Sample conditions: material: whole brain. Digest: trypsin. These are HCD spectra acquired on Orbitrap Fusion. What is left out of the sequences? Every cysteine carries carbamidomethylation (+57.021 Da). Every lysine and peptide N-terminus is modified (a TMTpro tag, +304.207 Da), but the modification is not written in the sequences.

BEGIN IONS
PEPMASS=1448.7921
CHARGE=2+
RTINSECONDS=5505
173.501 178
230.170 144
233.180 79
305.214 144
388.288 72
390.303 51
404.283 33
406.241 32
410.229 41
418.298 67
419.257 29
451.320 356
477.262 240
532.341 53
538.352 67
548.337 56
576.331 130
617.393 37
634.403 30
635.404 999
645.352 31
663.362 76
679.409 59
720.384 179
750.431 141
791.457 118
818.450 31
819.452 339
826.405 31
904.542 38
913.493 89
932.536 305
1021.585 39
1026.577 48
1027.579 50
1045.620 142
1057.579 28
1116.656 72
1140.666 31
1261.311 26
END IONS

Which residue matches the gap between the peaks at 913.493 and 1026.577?
gap=113.084; residue=leucine or isoleucine (L/I); residue mass=113.084

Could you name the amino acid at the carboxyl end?
The residue is lysine (K).

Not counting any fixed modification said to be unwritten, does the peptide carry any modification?
Nope.

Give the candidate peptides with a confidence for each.
1. GDVSGVLIAGGENGNIILYDPSK (0.99)

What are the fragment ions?
  305.214 intact tag
  451.320 y1
  477.262 b2
  538.352 y2
  548.337 a3
  576.331 b3
  617.393 y3-H2O
  635.404 y3
  645.352 b4-H2O
  663.362 b4
  720.384 b5
  750.431 y4
  791.457 a6
  819.452 b6
  904.542 a7
  913.493 y5
  932.536 b7
  1026.577 y6
  1027.579 y6 iso1
  1045.620 b8
  1116.656 b9

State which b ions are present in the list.
b2, b3, b4, b5, b6, b7, b8 and b9.

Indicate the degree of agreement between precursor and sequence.
The calculated value is m/z 1448.7992, and the resulting error is -4.9 ppm.

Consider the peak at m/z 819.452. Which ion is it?
That peak, m/z 819.452, is b6: the first 6 residues (GDVSGV), charge 1+.

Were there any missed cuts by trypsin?
Zero.